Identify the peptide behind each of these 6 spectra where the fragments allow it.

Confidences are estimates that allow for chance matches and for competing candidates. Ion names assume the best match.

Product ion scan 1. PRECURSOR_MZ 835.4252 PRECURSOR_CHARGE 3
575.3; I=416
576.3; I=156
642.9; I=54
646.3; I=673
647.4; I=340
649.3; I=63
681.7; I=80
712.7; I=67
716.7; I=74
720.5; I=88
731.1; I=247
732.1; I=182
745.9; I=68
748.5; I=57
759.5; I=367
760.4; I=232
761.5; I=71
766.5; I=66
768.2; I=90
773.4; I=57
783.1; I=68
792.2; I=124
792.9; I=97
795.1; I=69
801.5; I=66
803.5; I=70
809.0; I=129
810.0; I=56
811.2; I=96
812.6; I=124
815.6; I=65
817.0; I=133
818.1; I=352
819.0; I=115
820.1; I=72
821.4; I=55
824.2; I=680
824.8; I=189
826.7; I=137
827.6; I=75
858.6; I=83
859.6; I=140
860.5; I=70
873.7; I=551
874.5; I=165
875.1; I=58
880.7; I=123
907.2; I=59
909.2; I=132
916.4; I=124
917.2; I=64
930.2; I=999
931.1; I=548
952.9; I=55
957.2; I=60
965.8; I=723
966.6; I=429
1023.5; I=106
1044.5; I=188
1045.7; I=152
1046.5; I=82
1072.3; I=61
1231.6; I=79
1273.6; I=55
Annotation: 575.3 is y5, 646.3 is y6, 858.6 is y8, 1044.5 is y10, 745.9 is y13++, 731.1 is b11++, 824.2 is b13++, 873.7 is b14++, 930.2 is b15++, 965.8 is b16++, 759.5 is y7 or b12++, 576.3 is y5 13C, 647.4 is y6 13C, 1045.7 is y10 13C
Best match: IERPLYEIEW[+31.9898]VGEVLAPDSEK - doubtful

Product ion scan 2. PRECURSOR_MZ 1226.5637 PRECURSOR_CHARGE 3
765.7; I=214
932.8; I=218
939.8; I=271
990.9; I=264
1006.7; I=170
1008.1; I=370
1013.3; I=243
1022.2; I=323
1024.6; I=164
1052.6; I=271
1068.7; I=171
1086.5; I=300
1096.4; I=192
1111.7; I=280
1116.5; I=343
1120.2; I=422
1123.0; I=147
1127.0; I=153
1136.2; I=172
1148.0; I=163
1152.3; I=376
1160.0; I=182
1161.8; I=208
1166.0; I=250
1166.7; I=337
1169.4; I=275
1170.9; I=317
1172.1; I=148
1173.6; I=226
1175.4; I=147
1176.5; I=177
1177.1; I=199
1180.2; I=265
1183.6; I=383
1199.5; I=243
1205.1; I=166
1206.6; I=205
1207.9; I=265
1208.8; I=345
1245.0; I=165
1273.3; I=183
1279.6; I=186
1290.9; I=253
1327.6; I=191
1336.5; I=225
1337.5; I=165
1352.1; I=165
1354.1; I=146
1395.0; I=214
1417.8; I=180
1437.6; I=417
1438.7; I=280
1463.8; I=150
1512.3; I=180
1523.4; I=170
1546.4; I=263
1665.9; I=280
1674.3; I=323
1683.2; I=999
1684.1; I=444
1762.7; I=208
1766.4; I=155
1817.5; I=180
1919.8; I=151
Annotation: 1437.6 is y14, 1022.2 is y19++, 1683.2 is y30++, 1160.0 is y31+++, 1006.7 is b17++, 1120.2 is b19++, 1170.9 is y21++ or b20++, 1336.5 is y13 or b12, 1438.7 is y14 13C
Best match: TPLPC[+57.0215]SLTSYSEC[+57.0215]HSYELLTDSENGTGLTESVK isolated at M+2 - tentative

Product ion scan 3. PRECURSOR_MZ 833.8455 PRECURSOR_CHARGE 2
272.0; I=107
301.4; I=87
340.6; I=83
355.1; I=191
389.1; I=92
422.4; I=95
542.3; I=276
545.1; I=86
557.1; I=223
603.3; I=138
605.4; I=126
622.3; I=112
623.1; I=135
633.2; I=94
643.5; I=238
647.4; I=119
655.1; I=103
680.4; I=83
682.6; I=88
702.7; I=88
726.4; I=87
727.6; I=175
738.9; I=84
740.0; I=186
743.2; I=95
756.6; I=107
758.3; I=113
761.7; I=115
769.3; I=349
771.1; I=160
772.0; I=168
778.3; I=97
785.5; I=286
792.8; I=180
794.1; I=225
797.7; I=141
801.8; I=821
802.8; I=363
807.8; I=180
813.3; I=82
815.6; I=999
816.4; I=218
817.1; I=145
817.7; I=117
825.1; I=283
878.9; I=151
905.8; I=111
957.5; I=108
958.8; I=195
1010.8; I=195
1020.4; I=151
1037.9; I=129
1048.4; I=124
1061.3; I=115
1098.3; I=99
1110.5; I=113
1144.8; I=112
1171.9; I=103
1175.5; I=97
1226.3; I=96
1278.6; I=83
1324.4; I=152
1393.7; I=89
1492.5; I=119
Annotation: 542.3 is y4, 643.5 is y5, 758.3 is y6, 1020.4 is y8, 1278.6 is y10, 389.1 is b3, 647.4 is b5, 1393.7 is b11, 1492.5 is b12, 825.1 is p-H2O++
Best match: GLW[+31.9898]EEM[+15.9949]DDTHMVR - tentative

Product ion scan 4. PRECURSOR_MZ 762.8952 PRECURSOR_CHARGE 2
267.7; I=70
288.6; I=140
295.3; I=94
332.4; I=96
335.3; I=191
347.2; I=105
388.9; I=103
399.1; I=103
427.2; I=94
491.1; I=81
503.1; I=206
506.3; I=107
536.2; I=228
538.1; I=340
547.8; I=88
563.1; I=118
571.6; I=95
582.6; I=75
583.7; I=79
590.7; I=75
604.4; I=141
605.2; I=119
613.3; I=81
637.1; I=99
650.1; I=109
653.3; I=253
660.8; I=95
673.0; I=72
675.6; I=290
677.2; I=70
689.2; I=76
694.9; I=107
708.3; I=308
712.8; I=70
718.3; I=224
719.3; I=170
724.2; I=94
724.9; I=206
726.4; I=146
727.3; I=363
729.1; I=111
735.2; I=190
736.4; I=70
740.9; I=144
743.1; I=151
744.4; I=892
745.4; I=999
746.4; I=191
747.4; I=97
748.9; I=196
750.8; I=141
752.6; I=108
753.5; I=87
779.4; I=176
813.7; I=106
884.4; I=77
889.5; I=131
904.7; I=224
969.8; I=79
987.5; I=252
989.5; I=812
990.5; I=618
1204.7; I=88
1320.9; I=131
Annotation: 538.1 is y4, 708.3 is y6, 779.4 is y7, 989.5 is y9, 604.4 is y10++, 660.8 is y11++, 536.2 is b4, 987.5 is b9, 718.3 is a6, 990.5 is y9 13C
Best match: GFIW[+31.9898]PLAAVSEFR - fairly confident
Calculated mass: 1523.7773 Da
Backbone bonds with an ion: 6 of 12
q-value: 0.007

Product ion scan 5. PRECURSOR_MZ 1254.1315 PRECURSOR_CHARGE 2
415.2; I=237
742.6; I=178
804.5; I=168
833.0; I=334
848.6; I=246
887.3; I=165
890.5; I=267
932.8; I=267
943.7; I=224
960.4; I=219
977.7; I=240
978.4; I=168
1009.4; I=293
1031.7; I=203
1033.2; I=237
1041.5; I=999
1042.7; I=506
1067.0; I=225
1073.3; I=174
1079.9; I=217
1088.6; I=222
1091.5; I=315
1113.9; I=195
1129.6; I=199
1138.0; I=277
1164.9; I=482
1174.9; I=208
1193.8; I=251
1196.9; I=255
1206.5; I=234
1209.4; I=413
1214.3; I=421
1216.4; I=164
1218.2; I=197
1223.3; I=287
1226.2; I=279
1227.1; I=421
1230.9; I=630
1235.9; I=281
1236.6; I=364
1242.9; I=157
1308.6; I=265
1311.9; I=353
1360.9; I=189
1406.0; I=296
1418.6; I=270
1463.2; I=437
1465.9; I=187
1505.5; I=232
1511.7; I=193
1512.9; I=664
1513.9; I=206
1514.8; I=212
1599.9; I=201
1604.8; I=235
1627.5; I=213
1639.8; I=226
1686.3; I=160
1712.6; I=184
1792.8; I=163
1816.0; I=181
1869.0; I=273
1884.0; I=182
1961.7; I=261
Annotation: 1031.7 is y10, 1088.6 is y11, 1511.7 is y14, 1961.7 is y18, 1418.6 is b12, 890.5 is b8-H2O, 978.4 is b9-NH3, 1514.8 is b14-H2O
Best match: LGINFFDTSPYYGGTLSEQVLGK isolated at M+1 - tentative

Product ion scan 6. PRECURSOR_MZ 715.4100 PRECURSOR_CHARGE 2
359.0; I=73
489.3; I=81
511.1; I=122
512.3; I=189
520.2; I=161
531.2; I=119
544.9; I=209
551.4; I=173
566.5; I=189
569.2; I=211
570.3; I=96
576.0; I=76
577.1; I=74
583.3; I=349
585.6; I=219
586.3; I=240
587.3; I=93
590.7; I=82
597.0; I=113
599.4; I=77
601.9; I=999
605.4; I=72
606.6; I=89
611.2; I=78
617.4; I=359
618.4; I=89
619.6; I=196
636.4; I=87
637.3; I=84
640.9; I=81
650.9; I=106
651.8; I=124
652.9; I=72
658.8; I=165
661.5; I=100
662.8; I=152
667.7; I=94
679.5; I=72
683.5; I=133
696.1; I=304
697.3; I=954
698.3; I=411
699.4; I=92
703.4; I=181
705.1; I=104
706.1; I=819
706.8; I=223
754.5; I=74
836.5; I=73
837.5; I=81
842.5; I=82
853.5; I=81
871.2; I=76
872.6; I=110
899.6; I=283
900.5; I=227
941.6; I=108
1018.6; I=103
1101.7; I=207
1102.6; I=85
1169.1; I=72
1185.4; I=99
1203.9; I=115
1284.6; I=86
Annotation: 520.2 is y4, 617.4 is y5, 842.5 is y7, 899.6 is y8, 1101.7 is y10, 551.4 is y10++, 601.9 is y11++, 599.4 is y5-H2O, 512.3 is b5-H2O, 569.2 is b6-H2O, 697.3 is b7-H2O or y6-NH3, 706.1 is p-H2O++, 570.3 is b6-H2O 13C, 618.4 is y5 13C, 1102.6 is y10 13C
Best match: LLTSDGKPPPYLK isolated at M+1 - confident
Calculated mass: 1427.8024 Da
Backbone bonds with an ion: 6 of 12
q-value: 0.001
Taxon: Ceratopteris richardii

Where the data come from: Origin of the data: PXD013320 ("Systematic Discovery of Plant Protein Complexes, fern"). Organism of origin: Ceratopteris richardii. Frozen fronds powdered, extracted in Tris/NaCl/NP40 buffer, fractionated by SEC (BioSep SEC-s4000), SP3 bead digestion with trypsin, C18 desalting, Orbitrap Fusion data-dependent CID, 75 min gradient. Digestion protease: trypsin. Data were collected on Orbitrap Fusion. The fragment scans are low resolution (about ±0.5 m/z).